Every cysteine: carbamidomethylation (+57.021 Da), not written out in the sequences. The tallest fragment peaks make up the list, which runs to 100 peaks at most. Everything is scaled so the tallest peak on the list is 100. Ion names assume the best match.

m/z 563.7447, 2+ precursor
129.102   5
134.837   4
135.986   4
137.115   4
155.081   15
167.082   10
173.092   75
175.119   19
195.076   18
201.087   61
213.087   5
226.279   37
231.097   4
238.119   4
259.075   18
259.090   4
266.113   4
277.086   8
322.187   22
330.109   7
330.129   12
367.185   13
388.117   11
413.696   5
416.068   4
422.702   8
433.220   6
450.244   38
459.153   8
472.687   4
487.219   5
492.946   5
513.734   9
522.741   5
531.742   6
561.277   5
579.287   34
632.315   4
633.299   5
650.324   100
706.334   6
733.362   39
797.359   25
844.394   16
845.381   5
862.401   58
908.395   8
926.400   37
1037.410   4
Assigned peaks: 175.119 -> y1 +R | 322.187 -> y2 +F | 450.244 -> y3 +Q | 579.287 -> y4 +E | 650.324 -> y5 +A | 797.359 -> y6 +M[Oxidation] | 926.400 -> y7 +E | 201.087 -> b2 +AE | 330.129 -> b3 +E | 433.220 -> y3-NH3 | 561.277 -> y4-H2O | 632.315 -> y5-H2O | 633.299 -> y5-NH3 | 733.362 -> y6-CH4SO | 862.401 -> y7-CH4SO | 908.395 -> y7-H2O | 459.153 -> b4-H2O | 173.092 -> a2 | 531.742 -> precursor-CH4SO^2 | 231.097 -> int(EE-CO) | 259.075 -> int(EM[Oxidation]-H2O) | 259.090 -> int(EE) | 277.086 -> int(EM[Oxidation])
Suggested sequence: AEEM[Oxidation]AEQFR
Confidence: confident
Not ruled out: -
Mods: oxidation on M4
Theoretical neutral mass: 1125.4761 Da
Explained intensity: 73%
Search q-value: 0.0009
Protein's organism: Chlamydomonas reinhardtii

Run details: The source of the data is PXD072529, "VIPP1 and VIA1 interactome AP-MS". The study's record names Synechocystis sp. PCC 6803 and Chlamydomonas reinhardtii. Recorded for this sample: extract: co-immunoprecipitation eluate, in-gel trypsin digest. The enzyme used for digestion was trypsin. Fragmentation type: HCD.